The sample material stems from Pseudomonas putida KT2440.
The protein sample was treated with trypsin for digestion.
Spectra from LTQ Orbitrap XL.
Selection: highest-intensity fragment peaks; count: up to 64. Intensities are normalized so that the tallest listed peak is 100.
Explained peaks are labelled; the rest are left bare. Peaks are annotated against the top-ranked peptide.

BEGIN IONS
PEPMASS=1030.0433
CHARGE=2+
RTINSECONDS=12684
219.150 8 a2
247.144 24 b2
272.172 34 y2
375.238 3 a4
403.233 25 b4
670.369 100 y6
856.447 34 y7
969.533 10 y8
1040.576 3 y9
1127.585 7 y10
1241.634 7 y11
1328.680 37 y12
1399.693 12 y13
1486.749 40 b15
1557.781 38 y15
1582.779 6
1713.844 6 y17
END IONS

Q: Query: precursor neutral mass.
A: Evaluating 2 × (m/z − 1.00728) gives 2058.072 Da.

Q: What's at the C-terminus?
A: Arginine, written R.

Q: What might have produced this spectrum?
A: VFVGVASASNSALWPMGIPR
Confidence in the match: 0.99
Close rivals: none

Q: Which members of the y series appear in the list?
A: y2, y6, y7, y8, y9, y10, y11, y12, y13, y15 and y17.

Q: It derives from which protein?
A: Ribosomal RNA large subunit methyltransferase M (rlmM, Q88L23), residues 153 to 172.